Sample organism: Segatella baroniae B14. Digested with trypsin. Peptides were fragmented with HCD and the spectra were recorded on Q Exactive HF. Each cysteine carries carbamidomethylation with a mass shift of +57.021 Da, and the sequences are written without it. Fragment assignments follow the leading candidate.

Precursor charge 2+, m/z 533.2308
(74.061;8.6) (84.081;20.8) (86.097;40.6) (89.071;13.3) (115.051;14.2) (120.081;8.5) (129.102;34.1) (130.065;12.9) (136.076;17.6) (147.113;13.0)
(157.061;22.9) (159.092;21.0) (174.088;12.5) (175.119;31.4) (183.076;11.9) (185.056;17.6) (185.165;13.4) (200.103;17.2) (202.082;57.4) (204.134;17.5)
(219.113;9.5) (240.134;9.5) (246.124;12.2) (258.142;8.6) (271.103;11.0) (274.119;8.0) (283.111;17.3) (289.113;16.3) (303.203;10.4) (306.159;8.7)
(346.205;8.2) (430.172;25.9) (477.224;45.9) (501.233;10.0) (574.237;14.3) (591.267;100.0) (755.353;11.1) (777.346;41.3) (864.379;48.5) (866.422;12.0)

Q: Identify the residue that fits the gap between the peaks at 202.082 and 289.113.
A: The match is serine (S): gap 87.031, residue mass 87.032.

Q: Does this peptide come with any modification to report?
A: None to report.

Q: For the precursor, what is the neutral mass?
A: 1064.447 Da, the result of (m/z minus 1.00728) times 2.

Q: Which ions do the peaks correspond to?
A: 175.119 [y(1) +R] | 306.159 [y(2) +M] | 477.224 [y(4) +GN] | 591.267 [y(5) +N] | 777.346 [y(6) +W] | 864.379 [y(7) +S] | 202.082 [b(2) +SN] | 289.113 [b(3) +S] | 574.237 [y(5)-NH3] | 185.056 [b(2)-NH3] | 271.103 [b(3)-H2O] | 174.088 [a(2)] | 246.124 [internal SW-CO] | 274.119 [internal SW] | 159.092 [immonium W]

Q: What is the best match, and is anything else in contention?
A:
1. SNSWNGNMR (0.99)